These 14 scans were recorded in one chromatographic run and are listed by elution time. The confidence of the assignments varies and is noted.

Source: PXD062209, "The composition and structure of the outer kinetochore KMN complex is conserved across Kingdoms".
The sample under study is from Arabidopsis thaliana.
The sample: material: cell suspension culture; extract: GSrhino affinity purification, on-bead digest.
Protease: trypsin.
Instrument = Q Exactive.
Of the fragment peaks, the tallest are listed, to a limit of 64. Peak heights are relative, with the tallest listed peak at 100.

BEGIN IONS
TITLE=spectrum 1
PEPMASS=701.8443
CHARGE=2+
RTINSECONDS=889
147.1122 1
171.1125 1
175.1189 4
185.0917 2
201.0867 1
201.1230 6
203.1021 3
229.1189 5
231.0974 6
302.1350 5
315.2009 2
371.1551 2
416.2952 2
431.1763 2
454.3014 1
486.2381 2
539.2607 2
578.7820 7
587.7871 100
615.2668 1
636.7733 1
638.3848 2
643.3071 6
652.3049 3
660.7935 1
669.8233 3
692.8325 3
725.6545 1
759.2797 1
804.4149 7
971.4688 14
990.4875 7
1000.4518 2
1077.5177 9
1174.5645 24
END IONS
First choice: VEPSGETDGDLKR
P(correct): 95%
Chemical formula: C57H95N17O24; Theoretical neutral mass: 1401.6736 Da; Share of listed intensity explained: 78%; Backbone bonds with an ion: 7 of 12; Residues the ladder does not order: G5-E6, T7-D10, L11-K12
Peak identities: y11^2 at 587.7871; y11 at 1174.5645; y10 at 1077.5177; y11-H2O^2 at 578.7820; y7 at 804.4149; y9 at 990.4875; a2 at 201.1230; y12-H2O^2 at 643.3071; b2 at 229.1189; y1 at 175.1189; p-H2O^2 at 692.8325; y12^2 at 652.3049; y10^2 at 539.2607; int(PS) at 185.0917; y3 at 416.2952; int(EPSG) at 371.1551
Likely co-fragmented peptide: TEAEPETAEEPAK/2 at m/z 701.32, with y1 at 147.1122; b2 at 231.0974; b3 at 302.1350; y3 at 315.2009; b4 at 431.1763; y9 at 971.4688

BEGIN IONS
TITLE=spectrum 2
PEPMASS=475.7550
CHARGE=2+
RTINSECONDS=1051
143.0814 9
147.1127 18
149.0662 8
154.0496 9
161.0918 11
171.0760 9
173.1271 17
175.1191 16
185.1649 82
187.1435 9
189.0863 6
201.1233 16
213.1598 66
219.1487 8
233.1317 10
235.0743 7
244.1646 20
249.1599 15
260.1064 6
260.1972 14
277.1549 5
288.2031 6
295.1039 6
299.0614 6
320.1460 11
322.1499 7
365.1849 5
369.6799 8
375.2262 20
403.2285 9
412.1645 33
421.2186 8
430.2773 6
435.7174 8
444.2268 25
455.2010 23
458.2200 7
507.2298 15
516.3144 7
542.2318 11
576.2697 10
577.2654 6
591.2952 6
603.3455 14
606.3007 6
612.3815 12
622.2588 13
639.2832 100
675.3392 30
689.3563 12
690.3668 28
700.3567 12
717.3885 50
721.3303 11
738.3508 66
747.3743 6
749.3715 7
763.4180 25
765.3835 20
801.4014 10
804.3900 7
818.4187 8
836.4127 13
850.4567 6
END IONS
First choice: no confident match

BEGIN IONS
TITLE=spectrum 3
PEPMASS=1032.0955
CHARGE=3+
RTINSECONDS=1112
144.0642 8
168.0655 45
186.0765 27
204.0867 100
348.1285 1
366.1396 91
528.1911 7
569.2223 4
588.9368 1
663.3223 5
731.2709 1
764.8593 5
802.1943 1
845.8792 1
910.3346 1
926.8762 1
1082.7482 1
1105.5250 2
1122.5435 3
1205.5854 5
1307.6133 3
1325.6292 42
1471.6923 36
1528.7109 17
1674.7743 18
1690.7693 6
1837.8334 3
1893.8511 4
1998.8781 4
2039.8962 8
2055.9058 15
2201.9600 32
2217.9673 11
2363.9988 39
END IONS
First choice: no peptide assigned

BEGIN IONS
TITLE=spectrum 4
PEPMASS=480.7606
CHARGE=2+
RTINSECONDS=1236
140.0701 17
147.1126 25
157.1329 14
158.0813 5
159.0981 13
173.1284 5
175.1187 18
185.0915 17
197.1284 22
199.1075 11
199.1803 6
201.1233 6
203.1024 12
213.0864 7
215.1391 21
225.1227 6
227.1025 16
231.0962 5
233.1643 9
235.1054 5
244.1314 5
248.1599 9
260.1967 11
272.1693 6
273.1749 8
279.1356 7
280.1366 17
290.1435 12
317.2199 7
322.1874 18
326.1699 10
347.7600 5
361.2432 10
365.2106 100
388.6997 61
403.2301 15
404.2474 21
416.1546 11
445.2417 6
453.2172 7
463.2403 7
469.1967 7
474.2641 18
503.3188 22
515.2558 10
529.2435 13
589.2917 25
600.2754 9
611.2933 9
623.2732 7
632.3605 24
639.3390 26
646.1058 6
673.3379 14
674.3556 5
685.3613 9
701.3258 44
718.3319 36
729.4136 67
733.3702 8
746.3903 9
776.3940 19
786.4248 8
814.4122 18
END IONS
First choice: ALHYDITK
P(correct): 80%
Alternative assignments: other (20%)
Peak identities: y6^2 at 388.6997; y5 at 639.3390; y1 at 147.1126; y6 at 776.3940; b3 at 322.1874; b7 at 814.4122; a2 at 157.1329; int(LHYD) at 529.2435; int(HYD) at 416.1546; y3 at 361.2432; y2 at 248.1599; b5 at 600.2754; y7^2 at 445.2417

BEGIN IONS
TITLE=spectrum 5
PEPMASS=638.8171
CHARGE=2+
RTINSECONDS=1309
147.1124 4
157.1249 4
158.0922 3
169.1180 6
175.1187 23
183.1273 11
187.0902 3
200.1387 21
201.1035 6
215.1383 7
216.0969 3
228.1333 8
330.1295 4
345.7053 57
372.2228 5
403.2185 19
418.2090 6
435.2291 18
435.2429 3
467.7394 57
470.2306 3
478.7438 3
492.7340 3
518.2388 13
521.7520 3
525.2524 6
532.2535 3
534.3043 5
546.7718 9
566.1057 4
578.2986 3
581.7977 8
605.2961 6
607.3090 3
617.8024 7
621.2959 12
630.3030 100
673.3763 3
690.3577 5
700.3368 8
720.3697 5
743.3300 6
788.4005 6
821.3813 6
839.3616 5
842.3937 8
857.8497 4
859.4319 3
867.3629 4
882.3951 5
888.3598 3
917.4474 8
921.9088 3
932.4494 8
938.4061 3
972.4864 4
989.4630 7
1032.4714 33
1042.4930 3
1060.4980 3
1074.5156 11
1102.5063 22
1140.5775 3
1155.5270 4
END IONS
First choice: NLDEDRVPYR
P(correct): 99%
Chemical formula: C54H85N17O19; Theoretical neutral mass: 1275.6208 Da; Share of listed intensity explained: 67%; Backbone bonds with an ion: 9 of 9; Residues the ladder does not order: none
Peak identities: p-NH3^2 at 630.3030; y5^2 at 345.7053; y7^2 at 467.7394; y8-NH3 at 1032.4714; y1 at 175.1187; b9 at 1102.5063; a2 at 200.1387; y6^2 at 403.2185; y3 at 435.2291; a9 at 1074.5156; y7-NH3 at 917.4474; b7 at 842.3937; y9^2 at 581.7977; b2 at 228.1333; y8^2 at 525.2524; b6 at 743.3300; y3-NH3 at 418.2090; y6-NH3 at 788.4005; y4 at 534.3043; y5-NH3 at 673.3763; y1-NH3 at 158.0922; b8^2 at 470.2306

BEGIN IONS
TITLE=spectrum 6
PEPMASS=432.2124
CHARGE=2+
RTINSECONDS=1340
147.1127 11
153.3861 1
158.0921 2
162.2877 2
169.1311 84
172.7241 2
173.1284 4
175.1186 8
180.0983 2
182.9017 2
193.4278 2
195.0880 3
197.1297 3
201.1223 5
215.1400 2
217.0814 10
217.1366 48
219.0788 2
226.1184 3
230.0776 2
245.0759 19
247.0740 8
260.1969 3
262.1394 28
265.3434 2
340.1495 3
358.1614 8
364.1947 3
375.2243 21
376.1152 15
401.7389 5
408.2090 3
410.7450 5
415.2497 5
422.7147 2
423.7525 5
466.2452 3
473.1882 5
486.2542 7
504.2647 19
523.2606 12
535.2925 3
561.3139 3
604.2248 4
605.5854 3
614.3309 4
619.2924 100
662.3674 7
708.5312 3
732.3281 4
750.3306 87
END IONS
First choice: LMDELDK
P(correct): 98%
Chemical formula: C36H62N8O14S; Theoretical neutral mass: 862.4106 Da; Share of listed intensity explained: 66%; Backbone bonds with an ion: 6 of 6; Residues the ladder does not order: none
Peak identities: y5 at 619.2924; y6 at 750.3306; a2 at 217.1366; y2 at 262.1394; y3 at 375.2243; y4 at 504.2647; int(DE) at 245.0759; int(MDE) at 376.1152; y1 at 147.1127; int(DE-CO) at 217.0814; int(DEL) at 358.1614; int(MD) at 247.0740; y4-H2O at 486.2542; int(DELD) at 473.1882; y6-H2O at 732.3281; int(DEL-H2O) at 340.1495; int(MD-CO) at 219.0788

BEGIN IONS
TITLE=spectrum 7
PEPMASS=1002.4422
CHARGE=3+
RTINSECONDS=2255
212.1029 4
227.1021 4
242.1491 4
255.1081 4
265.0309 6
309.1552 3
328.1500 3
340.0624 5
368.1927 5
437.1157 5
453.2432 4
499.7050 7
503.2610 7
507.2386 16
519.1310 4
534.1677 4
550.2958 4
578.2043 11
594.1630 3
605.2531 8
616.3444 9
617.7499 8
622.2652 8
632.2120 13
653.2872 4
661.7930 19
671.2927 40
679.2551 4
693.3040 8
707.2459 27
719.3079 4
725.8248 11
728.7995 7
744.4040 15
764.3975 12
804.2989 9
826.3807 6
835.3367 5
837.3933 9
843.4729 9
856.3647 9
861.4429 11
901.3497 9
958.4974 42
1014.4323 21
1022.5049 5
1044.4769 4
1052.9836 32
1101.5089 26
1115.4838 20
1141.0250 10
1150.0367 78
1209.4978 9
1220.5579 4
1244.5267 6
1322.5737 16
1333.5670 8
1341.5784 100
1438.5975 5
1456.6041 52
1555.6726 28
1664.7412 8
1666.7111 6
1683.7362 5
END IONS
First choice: unknown

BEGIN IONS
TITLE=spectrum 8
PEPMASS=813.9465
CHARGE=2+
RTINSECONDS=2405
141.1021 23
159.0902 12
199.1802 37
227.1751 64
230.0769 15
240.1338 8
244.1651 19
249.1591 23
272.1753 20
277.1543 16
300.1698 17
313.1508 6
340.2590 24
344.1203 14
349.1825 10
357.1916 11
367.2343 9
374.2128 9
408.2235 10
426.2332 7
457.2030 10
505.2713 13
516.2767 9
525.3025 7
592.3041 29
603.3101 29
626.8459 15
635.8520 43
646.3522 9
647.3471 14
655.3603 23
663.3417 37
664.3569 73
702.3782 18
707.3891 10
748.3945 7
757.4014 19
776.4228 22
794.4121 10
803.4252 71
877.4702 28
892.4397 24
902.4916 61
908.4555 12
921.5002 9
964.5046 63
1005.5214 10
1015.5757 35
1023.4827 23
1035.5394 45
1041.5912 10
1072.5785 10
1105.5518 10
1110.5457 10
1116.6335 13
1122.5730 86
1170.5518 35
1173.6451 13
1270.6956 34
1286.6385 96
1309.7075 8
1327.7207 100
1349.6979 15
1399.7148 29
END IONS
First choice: no reliable match

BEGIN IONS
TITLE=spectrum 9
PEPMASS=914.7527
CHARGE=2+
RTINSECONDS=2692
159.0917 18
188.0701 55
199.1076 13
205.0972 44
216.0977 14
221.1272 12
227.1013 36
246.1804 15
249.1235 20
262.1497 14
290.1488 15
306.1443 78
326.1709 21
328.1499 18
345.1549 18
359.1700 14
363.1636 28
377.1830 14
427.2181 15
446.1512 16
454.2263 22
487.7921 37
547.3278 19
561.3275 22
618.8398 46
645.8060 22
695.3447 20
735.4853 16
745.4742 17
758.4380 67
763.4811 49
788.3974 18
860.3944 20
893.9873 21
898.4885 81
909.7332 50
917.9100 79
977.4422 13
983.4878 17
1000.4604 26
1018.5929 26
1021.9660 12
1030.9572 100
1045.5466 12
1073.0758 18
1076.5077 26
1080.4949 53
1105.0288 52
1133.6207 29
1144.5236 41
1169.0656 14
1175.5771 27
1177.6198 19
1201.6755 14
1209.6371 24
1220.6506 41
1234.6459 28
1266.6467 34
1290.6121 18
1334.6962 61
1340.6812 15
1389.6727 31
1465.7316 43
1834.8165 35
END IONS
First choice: no confident match

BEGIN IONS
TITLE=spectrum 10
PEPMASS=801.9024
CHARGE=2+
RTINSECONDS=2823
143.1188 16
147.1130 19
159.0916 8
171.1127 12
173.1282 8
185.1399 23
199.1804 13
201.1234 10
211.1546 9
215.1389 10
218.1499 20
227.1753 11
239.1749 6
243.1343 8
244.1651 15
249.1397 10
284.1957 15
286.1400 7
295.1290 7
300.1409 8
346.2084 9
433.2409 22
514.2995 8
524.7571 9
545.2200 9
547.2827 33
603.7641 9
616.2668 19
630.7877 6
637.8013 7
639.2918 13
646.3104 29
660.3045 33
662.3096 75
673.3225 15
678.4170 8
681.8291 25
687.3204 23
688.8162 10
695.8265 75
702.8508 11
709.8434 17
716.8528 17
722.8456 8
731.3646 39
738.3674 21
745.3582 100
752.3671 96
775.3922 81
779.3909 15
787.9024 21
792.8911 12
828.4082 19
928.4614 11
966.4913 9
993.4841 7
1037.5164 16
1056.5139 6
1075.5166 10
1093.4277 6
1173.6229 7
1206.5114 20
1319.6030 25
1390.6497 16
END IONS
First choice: none found

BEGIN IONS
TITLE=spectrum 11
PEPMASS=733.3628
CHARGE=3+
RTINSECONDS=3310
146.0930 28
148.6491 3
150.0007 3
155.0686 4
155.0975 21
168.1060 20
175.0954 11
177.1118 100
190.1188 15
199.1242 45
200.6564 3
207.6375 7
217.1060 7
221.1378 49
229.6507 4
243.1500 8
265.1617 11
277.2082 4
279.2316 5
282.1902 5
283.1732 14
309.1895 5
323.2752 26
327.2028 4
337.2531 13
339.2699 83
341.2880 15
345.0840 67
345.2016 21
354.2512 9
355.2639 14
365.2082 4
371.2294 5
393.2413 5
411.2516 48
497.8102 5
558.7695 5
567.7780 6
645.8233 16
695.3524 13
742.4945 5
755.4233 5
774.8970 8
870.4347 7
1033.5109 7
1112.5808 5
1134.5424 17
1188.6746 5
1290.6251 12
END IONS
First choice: no peptide assigned

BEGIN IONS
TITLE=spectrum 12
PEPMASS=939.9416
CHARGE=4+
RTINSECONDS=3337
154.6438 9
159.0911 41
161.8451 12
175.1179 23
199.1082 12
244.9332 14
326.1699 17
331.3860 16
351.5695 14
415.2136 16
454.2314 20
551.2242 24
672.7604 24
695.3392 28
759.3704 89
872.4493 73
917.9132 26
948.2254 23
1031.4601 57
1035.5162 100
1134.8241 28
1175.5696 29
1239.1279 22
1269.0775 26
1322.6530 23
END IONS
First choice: no peptide assigned

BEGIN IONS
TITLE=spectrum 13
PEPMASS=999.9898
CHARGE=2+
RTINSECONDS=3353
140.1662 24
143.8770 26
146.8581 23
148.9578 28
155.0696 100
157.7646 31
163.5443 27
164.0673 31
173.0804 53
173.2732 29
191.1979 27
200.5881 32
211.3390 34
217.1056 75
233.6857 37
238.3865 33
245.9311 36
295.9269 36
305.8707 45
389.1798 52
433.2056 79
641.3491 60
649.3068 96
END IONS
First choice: none found

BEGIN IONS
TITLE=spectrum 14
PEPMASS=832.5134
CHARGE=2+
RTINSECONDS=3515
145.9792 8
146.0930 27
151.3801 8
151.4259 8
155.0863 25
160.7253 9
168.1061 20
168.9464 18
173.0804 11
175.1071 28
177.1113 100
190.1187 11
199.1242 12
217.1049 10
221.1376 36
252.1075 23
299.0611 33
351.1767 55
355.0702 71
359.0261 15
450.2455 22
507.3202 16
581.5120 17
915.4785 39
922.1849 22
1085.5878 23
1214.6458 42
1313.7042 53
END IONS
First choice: no peptide assigned